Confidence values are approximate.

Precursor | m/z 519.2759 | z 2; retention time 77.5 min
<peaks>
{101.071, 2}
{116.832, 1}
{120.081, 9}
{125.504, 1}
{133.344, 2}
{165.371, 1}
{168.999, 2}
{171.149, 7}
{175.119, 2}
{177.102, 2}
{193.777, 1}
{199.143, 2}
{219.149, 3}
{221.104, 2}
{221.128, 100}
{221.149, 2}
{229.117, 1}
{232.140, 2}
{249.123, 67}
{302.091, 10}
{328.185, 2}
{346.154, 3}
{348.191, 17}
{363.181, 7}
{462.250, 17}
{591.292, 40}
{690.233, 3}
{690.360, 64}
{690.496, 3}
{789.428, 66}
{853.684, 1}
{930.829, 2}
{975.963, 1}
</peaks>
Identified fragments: 221.128 a2, 249.123 b2, 789.428 y7, 690.360 y6, 591.292 y5, 348.191 b3, 462.250 y4, 120.081 immonium F, 363.181 y3, 171.149 internal-VV-CO, 346.154 y3-NH3, 232.140 y2, 199.143 internal-VV, 175.119 y1, 328.185 internal-VVE, 229.117 internal-VE
Match: TFVVEVMGR
Probability: 99%
Modified residues: none | Elemental formula: C46H76N12O13S | Calculated monoisotopic mass: 1036.5376 Da | Explained intensity: 91% | Cleavages seen: 7 of 8 | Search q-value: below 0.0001

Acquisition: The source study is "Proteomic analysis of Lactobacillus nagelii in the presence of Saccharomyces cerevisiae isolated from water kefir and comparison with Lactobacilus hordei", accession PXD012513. Proteolysis: trypsin. Fragmentation was carried out by HCD, with Q Exactive HF as the instrument.